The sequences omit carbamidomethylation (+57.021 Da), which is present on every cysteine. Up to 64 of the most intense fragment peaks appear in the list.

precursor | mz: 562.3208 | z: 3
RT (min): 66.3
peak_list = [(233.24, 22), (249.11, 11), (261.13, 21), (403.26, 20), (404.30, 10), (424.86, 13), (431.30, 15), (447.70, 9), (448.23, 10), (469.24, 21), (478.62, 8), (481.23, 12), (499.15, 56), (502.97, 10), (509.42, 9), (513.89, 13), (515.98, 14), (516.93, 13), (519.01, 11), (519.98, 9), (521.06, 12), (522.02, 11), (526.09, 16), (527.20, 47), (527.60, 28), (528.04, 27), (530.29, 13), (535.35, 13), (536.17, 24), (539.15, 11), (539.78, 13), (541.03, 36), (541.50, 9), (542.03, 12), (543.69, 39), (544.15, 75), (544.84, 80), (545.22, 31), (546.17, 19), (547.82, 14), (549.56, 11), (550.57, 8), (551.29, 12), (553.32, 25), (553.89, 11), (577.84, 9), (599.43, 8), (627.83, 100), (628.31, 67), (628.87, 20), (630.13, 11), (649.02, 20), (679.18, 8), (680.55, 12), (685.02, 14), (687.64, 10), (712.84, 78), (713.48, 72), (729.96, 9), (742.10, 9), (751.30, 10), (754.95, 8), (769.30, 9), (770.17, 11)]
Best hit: FLGLPLLKDPDMVAR - probable, 95%
Modified residues: none; Calculated mass: 1683.9382 Da; Error: +1.4 ppm; Bond coverage: 4 of 14; Observed mass: 1683.941 Da; Residues whose order the peaks leave open: F1-L2, G3-L4, P5-D9, D11-R15
Fragment matches: b2 261.13; b4 431.30; b9(2+) 499.15; b10(2+) 547.82; y11(2+) 627.83; y13(2+) 712.84

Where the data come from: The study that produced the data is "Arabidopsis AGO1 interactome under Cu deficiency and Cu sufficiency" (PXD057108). The sample analysed here came from Arabidopsis thaliana. Peptides were produced with trypsin as the protease. Precursors were fragmented using CID; instrument: Orbitrap Fusion. Fragment m/z values are accurate only to about 0.5.